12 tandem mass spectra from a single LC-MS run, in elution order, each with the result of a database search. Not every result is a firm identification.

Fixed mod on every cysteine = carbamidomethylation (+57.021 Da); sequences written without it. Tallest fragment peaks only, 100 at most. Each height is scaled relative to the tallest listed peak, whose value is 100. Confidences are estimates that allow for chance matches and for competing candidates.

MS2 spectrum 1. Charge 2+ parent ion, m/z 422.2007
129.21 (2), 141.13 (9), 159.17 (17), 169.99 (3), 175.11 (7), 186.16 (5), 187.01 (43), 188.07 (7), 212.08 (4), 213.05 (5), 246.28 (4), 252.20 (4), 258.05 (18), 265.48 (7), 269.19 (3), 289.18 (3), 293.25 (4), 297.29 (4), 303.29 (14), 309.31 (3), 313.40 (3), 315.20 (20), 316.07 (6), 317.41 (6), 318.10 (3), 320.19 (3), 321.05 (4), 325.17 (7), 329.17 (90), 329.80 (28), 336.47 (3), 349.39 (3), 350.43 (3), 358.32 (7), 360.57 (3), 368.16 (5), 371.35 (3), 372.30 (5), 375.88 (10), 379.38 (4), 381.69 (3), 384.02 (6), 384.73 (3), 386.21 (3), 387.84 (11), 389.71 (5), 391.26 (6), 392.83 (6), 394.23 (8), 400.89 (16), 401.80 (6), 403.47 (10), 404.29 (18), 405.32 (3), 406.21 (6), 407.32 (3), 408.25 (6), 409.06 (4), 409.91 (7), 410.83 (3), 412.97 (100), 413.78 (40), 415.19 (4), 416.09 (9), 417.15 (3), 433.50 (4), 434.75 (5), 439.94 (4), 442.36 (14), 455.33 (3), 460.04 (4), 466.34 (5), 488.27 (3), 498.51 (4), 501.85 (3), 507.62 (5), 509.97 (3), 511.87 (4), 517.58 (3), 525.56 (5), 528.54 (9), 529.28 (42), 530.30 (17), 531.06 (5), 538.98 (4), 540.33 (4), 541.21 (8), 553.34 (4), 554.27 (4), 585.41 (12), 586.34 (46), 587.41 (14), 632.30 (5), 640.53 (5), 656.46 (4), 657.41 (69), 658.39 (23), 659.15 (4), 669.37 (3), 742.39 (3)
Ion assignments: 175.11 (y1), 246.28 (y2), 303.29 (y3), 529.28 (y5), 586.34 (y6), 657.41 (y7), 329.17 (y7++), 187.01 (b2), 258.05 (b3), 315.20 (b4), 541.21 (b6), 669.37 (b8), 415.19 (y4-NH3), 394.23 (b5-H2O), 159.17 (a2), 412.97 (p-H2O++), 530.30 (y5 iso1), 587.41 (y6 iso1), 658.39 (y7 iso1)
What it could be:
- GEAGPQ[+0.9840]GAR: 98%
Calculated monoisotopic mass: 842.3882 Da
Species: Rattus norvegicus

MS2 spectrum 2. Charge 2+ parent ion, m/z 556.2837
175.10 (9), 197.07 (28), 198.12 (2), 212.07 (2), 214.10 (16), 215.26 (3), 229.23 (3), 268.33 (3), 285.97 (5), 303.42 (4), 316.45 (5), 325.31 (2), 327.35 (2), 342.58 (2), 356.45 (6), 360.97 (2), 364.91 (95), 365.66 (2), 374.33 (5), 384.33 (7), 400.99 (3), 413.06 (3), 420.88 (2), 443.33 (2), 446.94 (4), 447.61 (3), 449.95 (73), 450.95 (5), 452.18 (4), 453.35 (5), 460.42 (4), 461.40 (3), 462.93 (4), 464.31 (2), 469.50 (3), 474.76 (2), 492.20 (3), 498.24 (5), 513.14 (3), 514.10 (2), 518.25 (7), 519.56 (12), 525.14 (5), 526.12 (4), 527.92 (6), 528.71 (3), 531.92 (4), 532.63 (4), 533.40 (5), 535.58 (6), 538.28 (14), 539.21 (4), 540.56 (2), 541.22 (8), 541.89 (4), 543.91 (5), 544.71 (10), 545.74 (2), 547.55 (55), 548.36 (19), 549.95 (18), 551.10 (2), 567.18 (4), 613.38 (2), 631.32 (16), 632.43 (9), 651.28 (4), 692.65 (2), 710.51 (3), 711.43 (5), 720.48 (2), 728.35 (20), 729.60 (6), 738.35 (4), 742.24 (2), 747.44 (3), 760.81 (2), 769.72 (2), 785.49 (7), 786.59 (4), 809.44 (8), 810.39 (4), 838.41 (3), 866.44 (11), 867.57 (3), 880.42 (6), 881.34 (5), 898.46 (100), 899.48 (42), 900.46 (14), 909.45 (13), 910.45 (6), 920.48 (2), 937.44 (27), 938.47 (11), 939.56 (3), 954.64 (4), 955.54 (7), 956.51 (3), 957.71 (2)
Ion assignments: 175.10 (y1), 518.25 (y6), 631.32 (y7), 728.35 (y8), 364.91 (y8++), 785.49 (y9), 898.46 (y10), 449.95 (y10++), 214.10 (b2), 651.28 (b7), 738.35 (b8), 809.44 (b9), 866.44 (b10), 937.44 (b11), 880.42 (y10-H2O), 197.07 (b2-NH3), 464.31 (b5-NH3), 920.48 (b11-NH3), 453.35 (a5), 909.45 (a11), 547.55 (p-H2O++), 632.43 (y7 iso1), 786.59 (y9 iso1), 810.39 (b9 iso1), 867.57 (b10 iso1), 899.48 (y10 iso1), 938.47 (b11 iso1)
What it could be:
- GRP[+15.9949]GPP[+15.9949]GSAGAR: 75%
- none of these: 25%

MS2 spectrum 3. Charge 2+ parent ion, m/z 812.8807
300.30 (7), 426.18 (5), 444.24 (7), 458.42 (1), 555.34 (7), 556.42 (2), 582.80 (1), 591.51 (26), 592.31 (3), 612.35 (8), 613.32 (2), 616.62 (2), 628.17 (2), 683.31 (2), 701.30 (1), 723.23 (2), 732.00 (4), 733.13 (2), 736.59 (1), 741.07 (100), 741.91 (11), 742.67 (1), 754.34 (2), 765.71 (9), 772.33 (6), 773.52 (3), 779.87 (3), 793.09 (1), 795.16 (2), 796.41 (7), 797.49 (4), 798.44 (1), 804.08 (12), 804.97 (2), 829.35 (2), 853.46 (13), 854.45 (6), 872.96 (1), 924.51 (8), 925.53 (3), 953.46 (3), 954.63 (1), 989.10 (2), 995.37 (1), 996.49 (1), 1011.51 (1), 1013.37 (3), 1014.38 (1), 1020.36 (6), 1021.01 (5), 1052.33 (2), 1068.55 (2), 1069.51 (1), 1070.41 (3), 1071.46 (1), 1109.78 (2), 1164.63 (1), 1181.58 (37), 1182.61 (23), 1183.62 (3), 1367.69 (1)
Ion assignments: 555.34 (y5), 612.35 (y6), 796.41 (y8), 853.46 (y9), 924.51 (y10), 1181.58 (y13), 591.51 (y13++), 741.07 (y16++), 444.24 (b5), 772.33 (b9), 829.35 (b10), 1013.37 (b12), 1070.41 (b13), 732.00 (y16-H2O++), 426.18 (b5-H2O), 804.08 (p-H2O++), 556.42 (y5 iso1), 613.32 (y6 iso1), 773.52 (b9 iso1), 797.49 (y8 iso1), 854.45 (y9 iso1), 925.53 (y10 iso1), 1014.38 (b12 iso1), 1071.46 (b13 iso1), 1182.61 (y13 iso1)
What it could be:
- GSP[+15.9949]GEP[+15.9949]GSAGP[+15.9949]AGPP[+15.9949]GLR: 65%
- GSP[+15.9949]GEP[+15.9949]GSAGP[+15.9949]AGP[+15.9949]PGLR: 5%
- none of these: 30%
The peaks do not settle the modification site.

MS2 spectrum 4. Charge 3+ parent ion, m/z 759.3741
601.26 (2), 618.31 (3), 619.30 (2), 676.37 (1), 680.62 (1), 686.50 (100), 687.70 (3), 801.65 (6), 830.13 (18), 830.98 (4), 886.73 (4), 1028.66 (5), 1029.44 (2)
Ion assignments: 801.65 (y19++), 830.13 (y20++), 886.73 (y21++), 618.31 (b6)
What it could be:
- GYP[+15.9949]GNIGPTGAAGAP[+15.9949]GPHGSVGPAGK: 30%
- GYP[+15.9949]GNIGP[+15.9949]TGAAGAPGPHGSVGPAGK: 5%
- none of these: 65%
The peaks do not settle the modification site.

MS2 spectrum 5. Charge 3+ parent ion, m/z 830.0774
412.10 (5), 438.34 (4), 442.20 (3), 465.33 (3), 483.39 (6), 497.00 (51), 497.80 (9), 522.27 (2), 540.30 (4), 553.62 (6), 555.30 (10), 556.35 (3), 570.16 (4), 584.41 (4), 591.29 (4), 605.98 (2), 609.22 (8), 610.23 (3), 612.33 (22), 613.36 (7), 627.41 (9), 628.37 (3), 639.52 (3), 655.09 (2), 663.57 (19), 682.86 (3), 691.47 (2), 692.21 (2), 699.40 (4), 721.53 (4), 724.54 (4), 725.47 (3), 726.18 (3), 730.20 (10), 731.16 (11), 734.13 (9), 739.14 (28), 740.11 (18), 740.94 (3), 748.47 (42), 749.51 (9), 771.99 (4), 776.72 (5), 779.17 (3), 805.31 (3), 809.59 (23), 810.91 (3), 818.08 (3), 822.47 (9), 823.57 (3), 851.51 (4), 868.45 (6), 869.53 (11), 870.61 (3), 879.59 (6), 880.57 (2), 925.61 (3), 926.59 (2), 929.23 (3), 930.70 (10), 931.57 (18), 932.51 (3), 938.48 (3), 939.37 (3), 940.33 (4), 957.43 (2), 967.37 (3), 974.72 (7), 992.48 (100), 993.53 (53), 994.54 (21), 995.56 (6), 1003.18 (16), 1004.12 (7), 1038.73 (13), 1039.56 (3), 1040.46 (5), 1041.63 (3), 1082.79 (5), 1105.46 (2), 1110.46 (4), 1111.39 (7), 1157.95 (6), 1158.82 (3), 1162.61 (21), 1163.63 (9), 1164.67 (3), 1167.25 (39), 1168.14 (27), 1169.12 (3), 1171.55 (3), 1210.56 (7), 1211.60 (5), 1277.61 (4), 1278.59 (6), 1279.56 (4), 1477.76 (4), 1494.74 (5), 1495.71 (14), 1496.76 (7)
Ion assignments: 993.53 (y10), 612.33 (b6), 663.57 (b13++), 1495.71 (b15), 748.47 (b15++), 1171.55 (b24++), 555.30 (y6-H2O), 1040.46 (b10-H2O), 1477.76 (b15-H2O), 1162.61 (b24-H2O++), 613.36 (b6 iso1), 994.54 (y10 iso1), 1041.63 (b10-H2O iso1), 1496.76 (b15 iso1)
What it could be:
- GESSHNLFVSGPP[+15.9949]GLP[+15.9949]GHP[+15.9949]GLAGQK: 35%
- GESSHNLFVSGP[+15.9949]PGLP[+15.9949]GHP[+15.9949]GLAGQK: 5%
- none of these: 60%
The peaks do not settle the modification site.

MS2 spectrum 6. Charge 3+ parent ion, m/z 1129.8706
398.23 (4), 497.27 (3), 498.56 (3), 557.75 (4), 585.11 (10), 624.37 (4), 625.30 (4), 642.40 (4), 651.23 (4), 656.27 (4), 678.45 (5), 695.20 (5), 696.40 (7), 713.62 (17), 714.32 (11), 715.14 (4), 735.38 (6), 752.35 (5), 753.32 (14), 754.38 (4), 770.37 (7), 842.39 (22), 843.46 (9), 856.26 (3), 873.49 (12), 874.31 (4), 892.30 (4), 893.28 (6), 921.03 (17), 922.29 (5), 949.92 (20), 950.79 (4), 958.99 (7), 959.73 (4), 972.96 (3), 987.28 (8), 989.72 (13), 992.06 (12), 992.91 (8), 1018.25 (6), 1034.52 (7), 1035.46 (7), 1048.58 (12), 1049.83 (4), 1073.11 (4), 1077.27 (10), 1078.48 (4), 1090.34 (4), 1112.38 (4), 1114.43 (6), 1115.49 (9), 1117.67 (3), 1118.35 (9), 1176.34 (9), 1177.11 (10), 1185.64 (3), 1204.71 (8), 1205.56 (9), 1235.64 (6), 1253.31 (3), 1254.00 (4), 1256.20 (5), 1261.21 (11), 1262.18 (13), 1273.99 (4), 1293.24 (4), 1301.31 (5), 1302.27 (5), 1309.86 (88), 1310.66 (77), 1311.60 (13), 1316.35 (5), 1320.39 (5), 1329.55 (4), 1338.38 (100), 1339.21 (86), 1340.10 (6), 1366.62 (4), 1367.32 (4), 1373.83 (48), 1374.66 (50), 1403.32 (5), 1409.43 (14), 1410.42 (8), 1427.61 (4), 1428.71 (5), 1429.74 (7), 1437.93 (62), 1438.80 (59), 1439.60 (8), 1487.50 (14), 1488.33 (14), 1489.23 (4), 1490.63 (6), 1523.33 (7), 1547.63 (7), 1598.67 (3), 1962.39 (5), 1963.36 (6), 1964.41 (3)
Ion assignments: no ion series assigned
What it could be: no peptide assigned

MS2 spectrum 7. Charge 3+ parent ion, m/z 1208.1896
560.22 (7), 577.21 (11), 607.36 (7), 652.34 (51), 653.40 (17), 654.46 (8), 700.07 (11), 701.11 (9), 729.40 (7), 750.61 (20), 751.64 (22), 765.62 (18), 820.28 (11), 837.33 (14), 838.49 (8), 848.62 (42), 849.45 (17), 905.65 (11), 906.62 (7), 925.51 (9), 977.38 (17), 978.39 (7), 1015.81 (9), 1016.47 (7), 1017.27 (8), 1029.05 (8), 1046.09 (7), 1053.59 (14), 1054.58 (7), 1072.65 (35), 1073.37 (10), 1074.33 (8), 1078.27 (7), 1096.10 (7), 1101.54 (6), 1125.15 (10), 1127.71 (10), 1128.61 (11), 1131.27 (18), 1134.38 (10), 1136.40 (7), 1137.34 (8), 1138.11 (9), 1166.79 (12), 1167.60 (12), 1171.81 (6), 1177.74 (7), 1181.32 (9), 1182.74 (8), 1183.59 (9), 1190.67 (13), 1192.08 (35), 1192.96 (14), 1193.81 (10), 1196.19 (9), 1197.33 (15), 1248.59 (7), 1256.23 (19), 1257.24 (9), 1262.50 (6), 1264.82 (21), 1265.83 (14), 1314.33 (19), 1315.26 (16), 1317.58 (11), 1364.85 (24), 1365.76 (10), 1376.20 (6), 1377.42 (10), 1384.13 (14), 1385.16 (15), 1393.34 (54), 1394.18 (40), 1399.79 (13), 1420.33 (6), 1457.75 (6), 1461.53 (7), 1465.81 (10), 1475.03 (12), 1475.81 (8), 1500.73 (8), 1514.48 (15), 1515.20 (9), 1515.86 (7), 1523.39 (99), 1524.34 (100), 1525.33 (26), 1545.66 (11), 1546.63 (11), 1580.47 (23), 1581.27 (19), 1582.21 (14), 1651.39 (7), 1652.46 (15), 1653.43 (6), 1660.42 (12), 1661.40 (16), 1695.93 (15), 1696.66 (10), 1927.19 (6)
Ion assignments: 652.34 (y6), 765.62 (y7), 925.51 (y8), 1053.59 (y9), 607.36 (y10++), 700.07 (y12++), 750.61 (y13++), 848.62 (y15++), 905.65 (y16++), 1029.05 (y18++), 1072.65 (y19++), 1136.40 (y20++), 1264.82 (y22++), 1314.33 (y23++), 1364.85 (y24++), 1393.34 (y25++), 1475.03 (y26++), 1523.39 (y27++), 1580.47 (y28++), 1660.42 (y29++), 577.21 (b5), 837.33 (b7), 1651.39 (y29-H2O++), 560.22 (b5-NH3), 820.28 (b7-NH3), 977.38 (b9-H2O), 1461.53 (b13-NH3), 1196.19 (b22-H2O++), 1652.46 (b29++ or b15), 653.40 (y6 iso1), 838.49 (b7 iso1), 1054.58 (y9 iso1)
What it could be:
- ACACNPYGTVQQQSSCNPVTGQCQCLPHVSGR isolated at M+1: 80%
- none of these: 20%

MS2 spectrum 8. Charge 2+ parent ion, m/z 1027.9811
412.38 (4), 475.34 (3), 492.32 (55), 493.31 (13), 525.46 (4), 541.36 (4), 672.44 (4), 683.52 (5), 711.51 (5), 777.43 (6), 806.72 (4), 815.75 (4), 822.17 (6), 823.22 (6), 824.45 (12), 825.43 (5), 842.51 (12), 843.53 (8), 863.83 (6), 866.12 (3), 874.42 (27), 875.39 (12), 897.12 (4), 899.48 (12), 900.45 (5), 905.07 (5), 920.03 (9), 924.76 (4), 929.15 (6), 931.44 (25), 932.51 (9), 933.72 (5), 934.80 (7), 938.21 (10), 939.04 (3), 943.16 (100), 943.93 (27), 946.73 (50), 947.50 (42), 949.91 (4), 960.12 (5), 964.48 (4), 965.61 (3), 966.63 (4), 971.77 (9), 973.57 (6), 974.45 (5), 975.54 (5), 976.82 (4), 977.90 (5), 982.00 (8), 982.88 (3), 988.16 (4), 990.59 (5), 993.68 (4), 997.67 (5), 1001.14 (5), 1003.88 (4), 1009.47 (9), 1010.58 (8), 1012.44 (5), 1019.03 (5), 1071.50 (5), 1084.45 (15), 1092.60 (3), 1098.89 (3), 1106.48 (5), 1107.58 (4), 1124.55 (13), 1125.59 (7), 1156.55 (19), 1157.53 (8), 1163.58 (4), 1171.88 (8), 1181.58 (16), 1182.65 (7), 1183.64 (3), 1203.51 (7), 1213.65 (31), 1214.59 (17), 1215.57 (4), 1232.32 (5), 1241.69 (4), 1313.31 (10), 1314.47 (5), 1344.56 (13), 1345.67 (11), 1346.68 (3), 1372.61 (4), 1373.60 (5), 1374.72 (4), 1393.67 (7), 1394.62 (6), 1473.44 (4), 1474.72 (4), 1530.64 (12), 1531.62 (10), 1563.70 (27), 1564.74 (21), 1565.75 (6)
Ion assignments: 492.32 (y4), 777.43 (y7), 874.42 (y8), 931.44 (y9), 1156.55 (y11), 1213.65 (y12), 1344.56 (y13), 1530.64 (y15), 943.16 (y19++), 412.38 (b5), 525.46 (b6), 711.51 (b8), 842.51 (b9), 899.48 (b10), 1124.55 (b12), 1181.58 (b13), 1563.70 (b17), 475.34 (y4-NH3), 824.45 (b9-H2O), 1106.48 (b12-H2O), 1163.58 (b13-H2O), 1373.60 (b15-H2O), 1019.03 (p-H2O++), 493.31 (y4 iso1), 843.53 (b9 iso1), 875.39 (y8 iso1), 900.45 (b10 iso1), 932.51 (y9 iso1), 1125.59 (b12 iso1), 1157.53 (y11 iso1), 1182.65 (b13 iso1), 1214.59 (y12 iso1), 1345.67 (y13 iso1), 1531.62 (y15 iso1), 1564.74 (b17 iso1)
What it could be:
- GLP[+15.9949]GALGEMGPQGPP[+15.9949]GDP[+15.9949]GFR: 70%
- none of these: 30%

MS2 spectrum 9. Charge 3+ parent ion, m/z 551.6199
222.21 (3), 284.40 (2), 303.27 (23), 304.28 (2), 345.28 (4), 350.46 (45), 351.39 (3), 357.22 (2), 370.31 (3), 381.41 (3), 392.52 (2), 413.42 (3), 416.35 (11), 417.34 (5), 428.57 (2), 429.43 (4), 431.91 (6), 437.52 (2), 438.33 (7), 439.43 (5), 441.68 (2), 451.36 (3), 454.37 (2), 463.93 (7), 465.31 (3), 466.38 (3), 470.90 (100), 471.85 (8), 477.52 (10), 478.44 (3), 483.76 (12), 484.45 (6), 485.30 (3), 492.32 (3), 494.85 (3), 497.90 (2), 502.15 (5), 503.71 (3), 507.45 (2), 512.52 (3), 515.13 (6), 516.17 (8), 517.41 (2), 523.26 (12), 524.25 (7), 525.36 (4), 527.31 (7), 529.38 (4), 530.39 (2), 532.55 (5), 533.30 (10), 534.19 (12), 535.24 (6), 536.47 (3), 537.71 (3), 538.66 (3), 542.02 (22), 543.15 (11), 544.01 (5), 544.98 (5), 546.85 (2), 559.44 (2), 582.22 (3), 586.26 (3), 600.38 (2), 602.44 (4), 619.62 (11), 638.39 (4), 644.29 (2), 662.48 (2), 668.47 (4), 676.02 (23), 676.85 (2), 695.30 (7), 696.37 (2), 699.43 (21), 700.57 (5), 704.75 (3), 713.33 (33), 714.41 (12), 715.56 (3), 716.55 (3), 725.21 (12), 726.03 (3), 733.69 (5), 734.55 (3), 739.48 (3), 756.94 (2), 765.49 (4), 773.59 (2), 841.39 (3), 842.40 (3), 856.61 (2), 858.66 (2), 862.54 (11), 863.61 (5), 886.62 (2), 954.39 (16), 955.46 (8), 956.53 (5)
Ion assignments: 303.27 (y3), 416.35 (y4), 529.38 (y5), 699.43 (y7), 350.46 (y7++), 470.90 (y10++), 600.38 (b7), 713.33 (b8), 954.39 (b11), 477.52 (b11++), 534.19 (b12++), 619.62 (b14++), 676.02 (b15++), 700.57 (y7 iso1), 714.41 (b8 iso1), 955.46 (b11 iso1)
What it could be:
- GEMGPAGIP[+15.9949]GAP[+15.9949]GLLGAR: 70%
- none of these: 30%

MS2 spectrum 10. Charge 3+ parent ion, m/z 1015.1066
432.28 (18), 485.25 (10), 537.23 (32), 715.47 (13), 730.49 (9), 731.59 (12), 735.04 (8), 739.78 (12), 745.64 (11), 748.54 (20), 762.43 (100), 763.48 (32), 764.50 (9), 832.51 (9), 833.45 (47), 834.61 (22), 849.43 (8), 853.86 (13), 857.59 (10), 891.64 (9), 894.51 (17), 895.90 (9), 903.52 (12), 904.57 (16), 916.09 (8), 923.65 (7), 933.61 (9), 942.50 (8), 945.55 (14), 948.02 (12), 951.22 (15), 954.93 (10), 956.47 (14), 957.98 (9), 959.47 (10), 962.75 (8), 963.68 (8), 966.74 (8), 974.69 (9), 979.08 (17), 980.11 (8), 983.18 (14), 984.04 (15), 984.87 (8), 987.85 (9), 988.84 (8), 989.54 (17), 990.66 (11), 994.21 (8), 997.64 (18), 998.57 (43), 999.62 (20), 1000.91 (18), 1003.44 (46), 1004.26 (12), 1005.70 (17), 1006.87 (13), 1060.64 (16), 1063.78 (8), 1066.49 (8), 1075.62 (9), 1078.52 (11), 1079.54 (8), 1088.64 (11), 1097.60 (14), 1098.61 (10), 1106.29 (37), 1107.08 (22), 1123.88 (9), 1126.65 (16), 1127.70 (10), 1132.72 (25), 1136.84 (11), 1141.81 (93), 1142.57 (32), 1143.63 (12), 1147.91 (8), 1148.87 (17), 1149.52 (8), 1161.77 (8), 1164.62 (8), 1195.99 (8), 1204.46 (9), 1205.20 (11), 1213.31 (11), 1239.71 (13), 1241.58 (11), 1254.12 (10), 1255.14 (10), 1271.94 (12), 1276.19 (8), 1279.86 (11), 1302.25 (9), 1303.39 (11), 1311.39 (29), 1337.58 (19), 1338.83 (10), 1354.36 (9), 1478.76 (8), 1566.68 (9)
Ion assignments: 537.23 (y4), 762.43 (y6), 833.45 (y7), 1075.62 (y9), 1478.76 (y12), 853.86 (y14++), 903.52 (y15++), 1205.20 (y21++), 1311.39 (y23++), 849.43 (b8), 1078.52 (b11), 1337.58 (b13), 1106.29 (b20++), 1141.81 (b21++), 989.54 (b10-H2O), 1132.72 (b21-H2O++), 763.48 (y6 iso1), 834.61 (y7 iso1), 990.66 (b10-H2O iso1), 1079.54 (b11 iso1)
What it could be:
- TGYTPDITGTACVDLNECNQAPKPCNF: 90%
Calculated monoisotopic mass: 3042.3158 Da
Species: Rattus norvegicus

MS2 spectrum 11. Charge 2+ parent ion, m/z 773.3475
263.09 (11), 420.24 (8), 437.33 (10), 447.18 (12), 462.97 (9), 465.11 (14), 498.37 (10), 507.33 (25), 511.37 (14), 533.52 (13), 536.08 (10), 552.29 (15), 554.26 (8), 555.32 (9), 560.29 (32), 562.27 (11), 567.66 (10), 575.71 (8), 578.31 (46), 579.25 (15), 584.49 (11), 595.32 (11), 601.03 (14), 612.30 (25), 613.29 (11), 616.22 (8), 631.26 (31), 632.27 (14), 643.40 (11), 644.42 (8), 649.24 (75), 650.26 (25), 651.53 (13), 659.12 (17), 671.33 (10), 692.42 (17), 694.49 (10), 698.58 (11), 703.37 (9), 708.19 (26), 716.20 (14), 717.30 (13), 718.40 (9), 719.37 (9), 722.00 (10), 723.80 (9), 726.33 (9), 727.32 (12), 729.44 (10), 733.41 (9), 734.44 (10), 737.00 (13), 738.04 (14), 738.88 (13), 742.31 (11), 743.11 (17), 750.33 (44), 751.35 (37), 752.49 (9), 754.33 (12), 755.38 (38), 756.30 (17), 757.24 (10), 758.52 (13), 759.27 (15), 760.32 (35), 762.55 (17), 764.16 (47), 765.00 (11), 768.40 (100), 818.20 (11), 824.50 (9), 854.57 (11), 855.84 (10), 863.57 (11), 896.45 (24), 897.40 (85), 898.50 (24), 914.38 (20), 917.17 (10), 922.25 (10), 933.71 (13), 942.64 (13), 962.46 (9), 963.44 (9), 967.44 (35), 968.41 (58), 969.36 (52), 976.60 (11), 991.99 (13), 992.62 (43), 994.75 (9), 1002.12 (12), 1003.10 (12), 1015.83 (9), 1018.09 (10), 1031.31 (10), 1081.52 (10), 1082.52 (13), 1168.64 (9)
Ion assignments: 671.33 (y5), 768.40 (y6), 897.40 (y7), 968.41 (y8), 1081.52 (y9), 1168.64 (y10), 263.09 (b2), 465.11 (b4), 578.31 (b5), 649.24 (b6), 962.46 (b9), 447.18 (b4-H2O), 560.29 (b5-H2O), 631.26 (b6-H2O), 760.32 (b7-H2O), 764.16 (p-H2O++), 579.25 (b5 iso1), 632.27 (b6-H2O iso1), 650.26 (b6 iso1), 898.50 (y7 iso1)
What it could be:
- DFDSLAQ[+0.9840]PSFFDR: 99%
Calculated monoisotopic mass: 1544.6783 Da
Species: Rattus norvegicus

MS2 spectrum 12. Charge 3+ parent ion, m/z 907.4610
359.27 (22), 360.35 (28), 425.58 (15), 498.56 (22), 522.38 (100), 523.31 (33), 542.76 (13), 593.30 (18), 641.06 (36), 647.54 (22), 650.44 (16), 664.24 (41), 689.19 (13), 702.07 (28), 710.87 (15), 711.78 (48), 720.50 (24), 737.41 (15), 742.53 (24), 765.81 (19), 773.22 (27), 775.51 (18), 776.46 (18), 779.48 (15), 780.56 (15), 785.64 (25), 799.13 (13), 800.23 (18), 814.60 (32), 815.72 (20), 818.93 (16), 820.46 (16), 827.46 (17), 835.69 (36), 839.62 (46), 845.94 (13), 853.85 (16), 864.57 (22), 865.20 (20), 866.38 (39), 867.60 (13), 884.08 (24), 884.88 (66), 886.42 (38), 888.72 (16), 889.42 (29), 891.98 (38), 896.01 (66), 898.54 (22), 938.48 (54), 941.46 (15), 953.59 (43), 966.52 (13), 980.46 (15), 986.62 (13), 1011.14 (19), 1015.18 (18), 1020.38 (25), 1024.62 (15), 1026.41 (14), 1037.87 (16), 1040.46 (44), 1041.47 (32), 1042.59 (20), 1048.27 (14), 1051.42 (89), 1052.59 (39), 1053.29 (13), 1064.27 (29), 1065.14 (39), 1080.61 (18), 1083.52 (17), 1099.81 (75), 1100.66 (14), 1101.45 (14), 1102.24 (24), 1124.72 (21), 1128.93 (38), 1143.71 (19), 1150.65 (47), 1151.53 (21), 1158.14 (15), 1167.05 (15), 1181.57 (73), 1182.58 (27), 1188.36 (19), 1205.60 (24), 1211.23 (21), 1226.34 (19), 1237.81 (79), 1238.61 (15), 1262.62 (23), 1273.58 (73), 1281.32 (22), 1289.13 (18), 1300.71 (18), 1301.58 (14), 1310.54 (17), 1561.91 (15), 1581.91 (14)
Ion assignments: 359.27 (y3), 522.38 (y4), 593.30 (y5), 664.24 (y6), 779.48 (y7), 866.38 (y8), 953.59 (y9), 1040.46 (y10), 1300.71 (y12), 835.69 (y16++), 891.98 (y17++), 941.46 (y18++), 1262.62 (y24++), 839.62 (b8), 938.48 (b9), 1051.42 (b10), 1150.65 (b11), 710.87 (b14++), 776.46 (b15++), 884.88 (b17++), 1181.57 (b23++), 1273.58 (b25++), 702.07 (b14-H2O++), 523.31 (y4 iso1), 1041.47 (y10 iso1), 1052.59 (b10 iso1), 1151.53 (b11 iso1), 1301.58 (y12 iso1)
What it could be:
- VPPETIDSVIVGNVMQ[+0.9840]SSSDAAYLAR: 70%
- VPPETIDSVIVGN[+0.9840]VMQSSSDAAYLAR: 10%
- VPPETIDSVIVGNVMQSSSDAAYLAR isolated at M+1: 10%
- none of these: 10%
Species: Rattus norvegicus

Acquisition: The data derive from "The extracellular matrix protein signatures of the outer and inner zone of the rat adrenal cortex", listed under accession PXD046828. The sample material stems from Rattus norvegicus. Sample details: strain: Sprague-Dawley; extract: decellularized extracellular matrix; sex: female. Proteolysis: trypsin. Instrument and fragmentation method: LTQ Orbitrap Velos, CID. The fragment scans are low resolution (about ±0.5 m/z).